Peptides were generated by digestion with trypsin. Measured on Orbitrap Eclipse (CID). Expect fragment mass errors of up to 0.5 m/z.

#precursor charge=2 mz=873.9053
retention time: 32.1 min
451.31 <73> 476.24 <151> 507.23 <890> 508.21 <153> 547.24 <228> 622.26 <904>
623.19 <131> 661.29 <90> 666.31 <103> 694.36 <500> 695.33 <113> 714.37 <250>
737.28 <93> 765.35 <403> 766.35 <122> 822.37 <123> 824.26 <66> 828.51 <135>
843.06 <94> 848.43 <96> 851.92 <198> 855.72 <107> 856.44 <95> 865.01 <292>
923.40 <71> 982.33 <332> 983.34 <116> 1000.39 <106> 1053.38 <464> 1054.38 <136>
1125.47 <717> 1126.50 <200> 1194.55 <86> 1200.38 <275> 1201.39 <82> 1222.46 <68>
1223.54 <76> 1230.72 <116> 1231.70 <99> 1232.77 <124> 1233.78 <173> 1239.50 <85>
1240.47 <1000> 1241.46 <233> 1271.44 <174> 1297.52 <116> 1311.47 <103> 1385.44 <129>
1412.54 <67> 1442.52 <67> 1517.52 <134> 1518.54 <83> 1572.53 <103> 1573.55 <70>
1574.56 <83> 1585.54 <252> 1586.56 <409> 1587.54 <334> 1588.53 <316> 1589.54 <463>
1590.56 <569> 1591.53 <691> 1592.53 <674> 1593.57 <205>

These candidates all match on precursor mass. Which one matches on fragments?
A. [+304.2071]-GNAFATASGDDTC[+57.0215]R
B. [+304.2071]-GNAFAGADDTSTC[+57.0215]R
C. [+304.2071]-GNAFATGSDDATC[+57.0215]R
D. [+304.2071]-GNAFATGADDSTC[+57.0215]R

Candidate C: [+304.2071]-GNAFATGSDDATC[+57.0215]R. For the b and y ions, the match counts are 13 for A, 13 for B, 19 for C and 14 for D.

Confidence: secure
Peak identities: y4 507.23, y5 622.26, y6 737.28, y7 824.26, y9 982.33, y10 1053.38, y11 1200.38, y12 1271.44, y13 1385.44, b2 476.24, b3 547.24, b4 694.36, b5 765.35, b7 923.40, b9 1125.47, b10 1240.47, b11 1311.47, b12 1412.54, b13 1572.53, b6-H2O 848.43, b10-H2O 1222.46, b10-NH3 1223.54, a4 666.31, parent-H2O++ 865.01, y4 iso1 508.21, y5 iso1 623.19, b4 iso1 695.33, b5 iso1 766.35, y9 iso1 983.34, y10 iso1 1054.38, b9 iso1 1126.50, y11 iso1 1201.39, b10 iso1 1241.46, b13 iso1 1573.55